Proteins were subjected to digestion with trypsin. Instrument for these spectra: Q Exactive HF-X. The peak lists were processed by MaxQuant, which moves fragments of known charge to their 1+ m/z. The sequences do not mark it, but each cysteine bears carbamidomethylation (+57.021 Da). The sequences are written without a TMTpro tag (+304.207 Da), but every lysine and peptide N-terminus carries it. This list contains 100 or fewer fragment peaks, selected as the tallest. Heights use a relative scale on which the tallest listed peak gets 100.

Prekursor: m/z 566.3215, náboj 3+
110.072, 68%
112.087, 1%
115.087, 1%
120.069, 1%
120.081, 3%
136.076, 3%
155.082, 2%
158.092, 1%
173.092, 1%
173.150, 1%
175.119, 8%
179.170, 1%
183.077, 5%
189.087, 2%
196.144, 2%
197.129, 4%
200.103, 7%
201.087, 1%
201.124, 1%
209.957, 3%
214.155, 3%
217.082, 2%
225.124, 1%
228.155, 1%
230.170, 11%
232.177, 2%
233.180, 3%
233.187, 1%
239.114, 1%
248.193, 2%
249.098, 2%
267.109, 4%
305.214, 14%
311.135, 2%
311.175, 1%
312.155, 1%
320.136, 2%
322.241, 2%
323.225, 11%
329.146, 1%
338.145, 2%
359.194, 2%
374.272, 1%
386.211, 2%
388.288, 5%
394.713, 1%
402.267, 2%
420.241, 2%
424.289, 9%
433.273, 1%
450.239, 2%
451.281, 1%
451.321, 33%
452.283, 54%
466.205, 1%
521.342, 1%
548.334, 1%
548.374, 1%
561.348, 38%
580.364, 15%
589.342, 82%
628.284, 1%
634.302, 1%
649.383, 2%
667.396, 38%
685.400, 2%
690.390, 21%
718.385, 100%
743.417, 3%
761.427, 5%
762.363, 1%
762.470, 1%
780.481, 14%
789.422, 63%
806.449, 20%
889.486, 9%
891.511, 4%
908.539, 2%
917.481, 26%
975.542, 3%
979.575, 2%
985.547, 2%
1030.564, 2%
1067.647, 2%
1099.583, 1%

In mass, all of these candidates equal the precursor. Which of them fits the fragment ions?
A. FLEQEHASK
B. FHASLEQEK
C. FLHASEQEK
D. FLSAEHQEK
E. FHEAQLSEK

The peptide is FHEAQLSEK (E). b and y ions matched: 2 for A, 4 for B, 3 for C, 3 for D and 12 for E.

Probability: 99%
Fragment annotation: 110.072: H immonium; 120.081: F immonium; 173.092: internal-EA-CO; 183.077: internal-EA-H2O; 189.087: internal-SE-CO; 200.103: internal-AQ; 201.087: internal-EA; 201.124: internal-LS; 217.082: internal-SE; 239.114: internal-HE-CO; 249.098: internal-HE-H2O; 267.109: internal-HE; 305.214: cleaved tag; 311.135: internal-EAQ-H2O; 320.136: internal-HEA-H2O; 329.146: internal-EAQ; 338.145: internal-HEA; 386.211: b4-H2O++; 424.289: a1+; 450.239: b5-H2O++; 451.321: y1+; 452.283: b1+; 466.205: internal-HEAQ; 561.348: a2+; 580.364: y2+; 589.342: b2+; 649.383: y3-H2O+; 667.396: y3+; 690.390: a3+; 718.385: b3+; 761.427: a4+; 762.470: y4-H2O+; 780.481: y4+; 789.422: b4+; 889.486: a5+; 891.511: y5-NH3+; 908.539: y5+; 917.481: b5+; 979.575: y6+; 1030.564: b6+; 1099.583: b7-H2O+